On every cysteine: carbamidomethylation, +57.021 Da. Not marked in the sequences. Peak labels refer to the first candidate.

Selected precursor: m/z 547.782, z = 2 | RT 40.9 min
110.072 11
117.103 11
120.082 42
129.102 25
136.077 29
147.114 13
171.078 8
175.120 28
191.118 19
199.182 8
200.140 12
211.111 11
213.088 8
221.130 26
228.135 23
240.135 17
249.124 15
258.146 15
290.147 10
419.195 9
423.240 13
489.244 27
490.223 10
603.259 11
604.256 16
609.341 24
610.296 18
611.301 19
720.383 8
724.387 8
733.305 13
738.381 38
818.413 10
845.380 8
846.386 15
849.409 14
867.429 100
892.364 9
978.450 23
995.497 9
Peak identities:
y1	175.120
y3	423.240
y5	609.341
y6	738.381
y7	867.429
y8	995.497
b2	228.135
y6-H2O	720.383
y7-H2O	849.409
y8-NH3	978.450
y8-H2O++	489.244
b2-NH3	211.111
a2	200.140
int(TF-CO)	221.130
int(TF)	249.124
immonium F	120.082
Plausible peptides:
#1 VQEESVTFR: 99%
Modifications: none; Calculated monoisotopic mass: 1093.5404 Da; Explained intensity: 56%; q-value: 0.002; Protein match: Cell cycle checkpoint protein RAD1 (RAD1, O60671); Position in protein: 75-83; Taxon: Homo sapiens; Order not fixed by the main ion series: S5-V6, T7-F8

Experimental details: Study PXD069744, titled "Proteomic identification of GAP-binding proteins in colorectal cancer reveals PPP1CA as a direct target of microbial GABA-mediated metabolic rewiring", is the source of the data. The sample was prepared from Homo sapiens. The sample was digested using trypsin. Measured on Orbitrap Fusion Lumos (HCD).